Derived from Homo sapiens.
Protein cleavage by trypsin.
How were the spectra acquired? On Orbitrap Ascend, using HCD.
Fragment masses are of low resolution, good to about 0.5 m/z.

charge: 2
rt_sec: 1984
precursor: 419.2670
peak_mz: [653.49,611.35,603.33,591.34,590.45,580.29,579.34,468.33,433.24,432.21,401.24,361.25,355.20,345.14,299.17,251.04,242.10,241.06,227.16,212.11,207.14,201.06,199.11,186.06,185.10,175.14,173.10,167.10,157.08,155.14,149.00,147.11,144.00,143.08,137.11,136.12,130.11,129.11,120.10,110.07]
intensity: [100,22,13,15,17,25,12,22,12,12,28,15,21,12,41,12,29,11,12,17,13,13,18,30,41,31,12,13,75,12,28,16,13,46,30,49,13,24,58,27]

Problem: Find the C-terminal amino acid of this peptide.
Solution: K, that is, lysine.

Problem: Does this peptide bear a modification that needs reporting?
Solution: Yes: a heavy SILAC label on K8.

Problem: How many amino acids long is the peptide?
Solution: A total of 8 residues.

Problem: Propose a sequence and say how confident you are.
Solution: ALGQLISK[+8.0142], probability 99%

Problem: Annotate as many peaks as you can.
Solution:
* 155.14 = y1
* 355.20 = y3
* 468.33 = y4
* 299.17 = y5 2+
* 653.49 = y6
* 185.10 = b2
* 167.10 = b2-H2O
* 157.08 = a2
* 242.10 = y2 or b3
* 579.34 = b6-NH3 or y5-NH3

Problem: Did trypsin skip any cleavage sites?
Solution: None present.

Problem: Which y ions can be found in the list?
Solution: y1, y3, y4, y5 and y6.

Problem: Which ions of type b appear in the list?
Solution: b2.

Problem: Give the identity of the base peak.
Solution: The peak at m/z 653.49 is assigned to y6, which represents the last 6 residues (GQLISK), charge 1+.